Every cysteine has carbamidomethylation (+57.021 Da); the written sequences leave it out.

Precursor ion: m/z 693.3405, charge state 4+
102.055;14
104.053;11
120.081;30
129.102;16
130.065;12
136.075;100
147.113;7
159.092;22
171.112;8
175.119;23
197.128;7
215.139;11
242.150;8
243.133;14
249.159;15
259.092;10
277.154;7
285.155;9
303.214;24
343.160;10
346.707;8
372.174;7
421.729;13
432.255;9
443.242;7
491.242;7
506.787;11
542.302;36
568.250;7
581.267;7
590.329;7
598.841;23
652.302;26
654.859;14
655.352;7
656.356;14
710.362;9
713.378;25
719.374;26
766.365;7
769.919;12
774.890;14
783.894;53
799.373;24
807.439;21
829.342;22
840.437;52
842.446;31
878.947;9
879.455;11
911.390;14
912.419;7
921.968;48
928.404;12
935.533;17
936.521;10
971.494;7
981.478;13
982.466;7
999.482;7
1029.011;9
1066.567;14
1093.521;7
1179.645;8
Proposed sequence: IGNWNEDVYLEEELMKDFLEKR
Probability: 99%
Calculated mass: 2769.3320 Da
Error: +0.3 ppm
Intensity explained: 65%
From protein: Cilia- and flagella-associated protein 161 (CFAP161, Q6P656)
Order taken from the database: I1-G2, W4-N5, F18-L19
Fragment assignments:
102.055 E immonium
104.053 M immonium
120.081 F immonium
136.075 Y immonium
159.092 W immonium
171.112 b2
175.119 y1
215.139 int. LE-CO
243.133 int. LE
249.159 int. YL-CO
259.092 int. EE
277.154 int. YL
285.155 b3
303.214 y2
346.707 y5^2
372.174 int. LEE
432.255 y3
568.250 b5-NH3
590.329 y9^2
654.859 y10^2
710.362 y11-H2O^2
719.374 y11^2
774.890 y12-H2O^2
783.894 y12^2
807.439 y6
829.342 b7
840.437 y13^2
911.390 b8-NH3
921.968 y14^2
928.404 b8
935.533 y7
971.494 y15^2
982.466 b16^2
1029.011 y16^2
1066.567 y8
1093.521 y17^2
1179.645 y9

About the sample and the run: In terms of species, the sample is from Homo sapiens. Sample details: material: ejaculated spermatozoa. Protease for the digest: trypsin. The method of fragmentation was HCD.